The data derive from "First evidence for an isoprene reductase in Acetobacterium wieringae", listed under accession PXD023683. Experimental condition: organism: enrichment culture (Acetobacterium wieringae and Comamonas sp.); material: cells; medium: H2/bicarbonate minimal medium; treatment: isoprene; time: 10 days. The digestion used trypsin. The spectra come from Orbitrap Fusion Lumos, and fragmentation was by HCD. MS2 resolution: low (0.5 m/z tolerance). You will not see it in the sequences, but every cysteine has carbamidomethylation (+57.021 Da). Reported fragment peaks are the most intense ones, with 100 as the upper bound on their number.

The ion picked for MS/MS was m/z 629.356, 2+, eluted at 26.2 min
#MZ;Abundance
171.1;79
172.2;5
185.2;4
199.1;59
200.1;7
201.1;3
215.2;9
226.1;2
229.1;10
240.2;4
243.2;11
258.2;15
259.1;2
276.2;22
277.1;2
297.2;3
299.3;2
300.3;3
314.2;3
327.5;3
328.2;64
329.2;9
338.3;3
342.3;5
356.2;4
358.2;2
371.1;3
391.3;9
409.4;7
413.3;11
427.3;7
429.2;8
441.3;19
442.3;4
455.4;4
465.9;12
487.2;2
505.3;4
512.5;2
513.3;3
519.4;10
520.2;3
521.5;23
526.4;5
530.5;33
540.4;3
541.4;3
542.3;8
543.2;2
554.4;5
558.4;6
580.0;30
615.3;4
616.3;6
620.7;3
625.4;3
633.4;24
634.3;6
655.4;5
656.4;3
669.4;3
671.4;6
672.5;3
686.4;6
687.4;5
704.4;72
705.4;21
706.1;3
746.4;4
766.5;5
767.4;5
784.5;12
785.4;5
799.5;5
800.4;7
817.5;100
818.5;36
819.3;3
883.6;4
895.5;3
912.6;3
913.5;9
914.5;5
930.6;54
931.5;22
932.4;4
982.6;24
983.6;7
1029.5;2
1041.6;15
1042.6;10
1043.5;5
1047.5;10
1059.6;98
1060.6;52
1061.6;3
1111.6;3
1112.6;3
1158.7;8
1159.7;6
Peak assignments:
276.2  y2 +EK
391.3  y3 +D
519.4  y4 +K
633.4  y5 +N
704.4  y6 +A
817.5  y7 +I
930.6  y8 +I
465.9  y8 2+
1059.6  y9 +E
530.5  y9 2+
1158.7  y10 +V
580.0  y10 2+
199.1  b2 +VV
328.2  b3 +E
441.3  b4 +I
554.4  b5 +I
625.4  b6 +A
982.6  b9 +NKD
1111.6  b10 +E
258.2  y2-H2O
615.3  y5-H2O
616.3  y5-NH3
686.4  y6-H2O
799.5  y7-H2O
800.4  y7-NH3
912.6  y8-H2O
913.5  y8-NH3
1041.6  y9-H2O
521.5  y9-H2O 2+
171.1  a2
300.3  a3
413.3  a4
526.4  a5
442.3  b4 M+1
520.2  y4 M+1
634.3  y5 M+1
705.4  y6 M+1
818.5  y7 M+1
914.5  y8-NH3 M+1
931.5  y8 M+1
983.6  b9 M+1
1060.6  y9 M+1
1112.6  b10 M+1
1159.7  y10 M+1
Match: VVEIIANKDEK
Estimated confidence: 0.99
Calculated mass: 1256.6976 Da | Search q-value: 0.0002 | Observed mass: 1256.697 Da | Residues the ladder does not order: none